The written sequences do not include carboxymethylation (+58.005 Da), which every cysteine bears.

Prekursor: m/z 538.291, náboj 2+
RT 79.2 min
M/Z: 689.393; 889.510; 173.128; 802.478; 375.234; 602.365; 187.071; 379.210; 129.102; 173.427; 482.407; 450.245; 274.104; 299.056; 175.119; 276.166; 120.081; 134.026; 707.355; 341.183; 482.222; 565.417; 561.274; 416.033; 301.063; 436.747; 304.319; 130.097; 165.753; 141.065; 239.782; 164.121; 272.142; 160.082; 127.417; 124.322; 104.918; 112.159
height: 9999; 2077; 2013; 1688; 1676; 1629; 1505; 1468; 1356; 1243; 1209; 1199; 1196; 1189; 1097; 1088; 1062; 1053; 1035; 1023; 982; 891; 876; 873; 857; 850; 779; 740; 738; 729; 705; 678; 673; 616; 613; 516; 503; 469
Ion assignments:
| m/z | ion |
|---|---|
| 175.119 | y1 |
| 187.071 | b2 |
| 274.104 | b3 |
| 276.166 | y2 |
| 375.234 | y3 |
| 436.747 | y8-NH3(2+) |
| 602.365 | y5 |
| 689.393 | y6 |
| 802.478 | y7 |
| 889.510 | y8 |
What it could be: {"ADSLSNLVTR": "very strong"}
Mods: none | Elemental formula: C44H78N14O17 | Bonds covered: 7 of 9 | Source protein: Laminin subunit gamma-2 (Lamc2, Q61092) | Measured neutral mass: 1074.567 Da

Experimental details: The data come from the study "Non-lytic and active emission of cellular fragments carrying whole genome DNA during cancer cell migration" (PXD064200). Sample source (organism): Mus musculus. EV proteins from 200 ml conditioned medium; 20 µg in-gel stacking, DTT reduction, alkylation, trypsin; C18 nanoLC 3 h gradient; Orbitrap Fusion DDA, MS1 120k, HCD 15k, top speed. Digest: trypsin. The measurements were made on Orbitrap Fusion.